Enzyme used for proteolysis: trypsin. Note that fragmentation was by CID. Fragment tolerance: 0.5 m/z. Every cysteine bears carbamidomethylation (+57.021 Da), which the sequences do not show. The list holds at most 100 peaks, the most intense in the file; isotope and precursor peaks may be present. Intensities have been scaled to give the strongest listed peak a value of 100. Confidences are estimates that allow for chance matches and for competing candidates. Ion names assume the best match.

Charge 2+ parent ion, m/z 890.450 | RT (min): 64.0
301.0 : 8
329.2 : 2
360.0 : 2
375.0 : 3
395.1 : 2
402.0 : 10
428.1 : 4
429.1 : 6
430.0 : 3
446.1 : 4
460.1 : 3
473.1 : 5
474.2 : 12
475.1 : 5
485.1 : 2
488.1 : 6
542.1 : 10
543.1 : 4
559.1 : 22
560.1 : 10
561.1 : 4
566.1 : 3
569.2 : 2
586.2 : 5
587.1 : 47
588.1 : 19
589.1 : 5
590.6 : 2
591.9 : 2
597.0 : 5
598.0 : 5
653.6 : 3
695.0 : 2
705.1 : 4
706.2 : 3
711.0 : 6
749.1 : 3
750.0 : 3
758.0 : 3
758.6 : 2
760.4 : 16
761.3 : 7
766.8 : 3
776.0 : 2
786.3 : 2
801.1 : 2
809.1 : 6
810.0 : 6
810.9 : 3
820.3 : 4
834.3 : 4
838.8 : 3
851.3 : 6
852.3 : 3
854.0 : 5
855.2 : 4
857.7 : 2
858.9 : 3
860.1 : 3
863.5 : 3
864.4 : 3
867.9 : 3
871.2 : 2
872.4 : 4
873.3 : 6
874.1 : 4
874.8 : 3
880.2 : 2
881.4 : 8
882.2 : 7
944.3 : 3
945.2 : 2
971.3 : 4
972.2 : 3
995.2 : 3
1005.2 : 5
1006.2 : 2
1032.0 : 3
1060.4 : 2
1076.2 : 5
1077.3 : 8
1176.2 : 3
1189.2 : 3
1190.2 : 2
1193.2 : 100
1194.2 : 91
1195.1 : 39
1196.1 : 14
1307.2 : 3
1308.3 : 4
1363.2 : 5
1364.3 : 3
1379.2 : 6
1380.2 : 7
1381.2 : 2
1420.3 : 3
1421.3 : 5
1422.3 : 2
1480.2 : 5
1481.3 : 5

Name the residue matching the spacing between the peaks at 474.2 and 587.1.
Peak-to-peak difference 112.9; matches leucine or isoleucine (L/I), residue mass 113.1.

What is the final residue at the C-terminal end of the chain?
Residue: arginine (R).

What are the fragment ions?
566.1 = y4, 695.0 = y5 +E, 809.1 = y6 +N, 1193.2 = y10, 760.4 = y14^2, 360.0 = b3 +IFV, 474.2 = b5 +GG, 587.1 = b6 +I, 872.4 = b9 +PTS, 971.3 = b10 +V, 569.2 = b6-18, 446.1 = a5, 559.1 = a6, 881.4 = precursor-18^2, 475.1 = b5 iso1, 588.1 = b6 iso1, 972.2 = b10 iso1, 1194.2 = y10 iso1

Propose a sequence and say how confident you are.
IFVGGIPTSVNEDEFR, probability 0.99

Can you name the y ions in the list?
y4, y5, y6, y10 and y14.

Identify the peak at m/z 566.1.
m/z 566.1 is assigned as y4, that is, the last 4 residues (DEFR), charge 1+.

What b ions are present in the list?
b3, b5, b6, b9 and b10.

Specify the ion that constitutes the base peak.
mz=1193.2; ion=y10; description=the last 10 residues (PTSVNEDEFR), charge 1+